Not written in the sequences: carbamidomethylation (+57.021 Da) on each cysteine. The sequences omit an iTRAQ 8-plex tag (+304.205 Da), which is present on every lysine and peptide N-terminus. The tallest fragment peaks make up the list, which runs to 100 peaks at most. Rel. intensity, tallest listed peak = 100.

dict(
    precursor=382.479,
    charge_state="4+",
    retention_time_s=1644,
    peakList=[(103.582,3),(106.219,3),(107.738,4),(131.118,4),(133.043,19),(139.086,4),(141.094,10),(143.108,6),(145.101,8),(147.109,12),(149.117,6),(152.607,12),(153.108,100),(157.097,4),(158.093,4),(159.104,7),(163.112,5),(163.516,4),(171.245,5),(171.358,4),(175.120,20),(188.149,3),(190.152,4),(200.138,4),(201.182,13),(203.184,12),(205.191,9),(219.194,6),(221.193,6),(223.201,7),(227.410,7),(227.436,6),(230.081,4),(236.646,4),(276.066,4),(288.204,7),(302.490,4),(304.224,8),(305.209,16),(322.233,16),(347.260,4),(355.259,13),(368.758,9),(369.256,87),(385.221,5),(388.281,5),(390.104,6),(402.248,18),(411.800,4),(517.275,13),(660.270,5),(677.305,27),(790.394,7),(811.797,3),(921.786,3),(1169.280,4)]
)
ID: KLCDNLR (0.99)
PTMs: only the fixed ones | Elemental formula: C51[13C]14H115N19[15N]2O18S | Theoretical neutral mass: 1525.8860 Da | Intensity explained: 20% | Backbone bonds with an ion: 6 of 6 | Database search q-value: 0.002 | From protein: Eukaryotic translation initiation factor 3 subunit A (EIF3A, A0A452EWF9) | Taxon: Capra hircus | Measured neutral mass: 1525.887 Da | Residues the ladder does not order: none
Identified fragments: immonium C(cam) 133.043; y1-NH3 158.093; y1 175.120; y2 288.204; y3-NH3 385.221; y3 402.248; y4 517.275; y5 677.305; y6 790.394

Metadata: The sample under study is from Capra hircus. Digested with trypsin. Data were collected on Q Exactive HF.